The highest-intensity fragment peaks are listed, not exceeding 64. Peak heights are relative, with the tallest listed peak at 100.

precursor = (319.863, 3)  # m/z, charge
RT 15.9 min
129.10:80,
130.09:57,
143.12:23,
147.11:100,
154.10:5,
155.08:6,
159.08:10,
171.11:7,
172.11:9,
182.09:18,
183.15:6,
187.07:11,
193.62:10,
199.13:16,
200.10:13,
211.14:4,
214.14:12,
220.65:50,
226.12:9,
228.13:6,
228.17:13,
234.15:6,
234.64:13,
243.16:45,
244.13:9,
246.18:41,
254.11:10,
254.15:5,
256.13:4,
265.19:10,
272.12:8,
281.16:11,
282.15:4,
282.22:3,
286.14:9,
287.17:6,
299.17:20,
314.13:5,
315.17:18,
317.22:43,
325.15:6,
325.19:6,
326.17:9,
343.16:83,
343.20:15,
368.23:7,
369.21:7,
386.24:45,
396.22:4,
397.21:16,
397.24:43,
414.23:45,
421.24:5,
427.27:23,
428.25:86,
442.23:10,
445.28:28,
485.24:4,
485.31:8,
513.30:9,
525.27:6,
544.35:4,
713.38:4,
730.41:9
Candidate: VKDAVQAVK
Match confidence: high
Competing matches: none
PTMs: none
Precursor neutral mass: 956.567 Da
Residues whose order the peaks leave open: V1-K2
Matched peaks: 129.10 (y1-18), 130.09 (y1-17), 143.12 (internal AV-28), 147.11 (y1), 159.08 (internal DA-28), 171.11 (internal AV), 172.11 (internal QA-28), 187.07 (internal DA), 200.10 (internal QA), 211.14 (b2-17), 228.13 (internal VQ), 228.17 (b2), 244.13 (internal KD), 246.18 (y2), 286.14 (internal DAV), 299.17 (internal AVQ), 315.17 (internal KDA), 317.22 (y3), 325.19 (b3-18), 326.17 (b3-17), 343.20 (b3), 386.24 (a4), 396.22 (b4-18), 397.21 (b4-17), 414.23 (b4), 421.24 (y8-17(2+)), 427.27 (y4-18), 428.25 (y4-17), 445.28 (y4), 485.31 (a5), 513.30 (b5), 544.35 (y5), 713.38 (y7-17), 730.41 (y7)

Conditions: Material from Homo sapiens was analysed. Cleavage enzyme: trypsin. Which fragmentation method? HCD.